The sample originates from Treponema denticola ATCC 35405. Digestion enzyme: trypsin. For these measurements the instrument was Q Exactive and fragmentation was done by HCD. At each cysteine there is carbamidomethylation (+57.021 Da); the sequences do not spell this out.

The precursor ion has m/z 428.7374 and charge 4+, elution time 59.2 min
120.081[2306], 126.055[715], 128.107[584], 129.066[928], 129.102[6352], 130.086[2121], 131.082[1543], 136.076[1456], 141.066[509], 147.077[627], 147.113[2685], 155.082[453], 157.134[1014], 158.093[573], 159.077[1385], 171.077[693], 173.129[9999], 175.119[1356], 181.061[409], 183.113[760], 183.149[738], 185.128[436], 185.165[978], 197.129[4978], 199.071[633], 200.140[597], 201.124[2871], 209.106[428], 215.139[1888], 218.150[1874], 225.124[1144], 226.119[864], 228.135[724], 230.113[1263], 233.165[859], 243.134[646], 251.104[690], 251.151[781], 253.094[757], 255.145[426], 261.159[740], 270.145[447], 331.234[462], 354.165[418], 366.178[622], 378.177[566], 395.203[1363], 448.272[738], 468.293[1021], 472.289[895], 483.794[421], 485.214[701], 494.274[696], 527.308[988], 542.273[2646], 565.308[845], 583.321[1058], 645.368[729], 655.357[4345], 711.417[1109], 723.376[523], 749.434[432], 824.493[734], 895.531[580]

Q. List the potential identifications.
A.
- ELESSLSAALKDHIAK	99%

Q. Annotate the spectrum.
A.
147.11,y1 +K
218.15,y2 +A
331.23,y3 +I
468.29,y4 +H
583.32,y5 +D
711.42,y6 +K
824.49,y7 +L
895.53,y8 +A
448.27,y8^2+
483.79,y9^2+ +A
527.31,y10^2+ +S
243.13,b2 +EL
565.31,b11^2+
129.10,y1-H2O
130.09,y1-NH3
200.14,y2-H2O
201.12,y2-NH3
225.12,b2-H2O
354.17,b3-H2O
215.14,a2
230.11,int. SAA
366.18,int. DHI
494.27,int. LKDH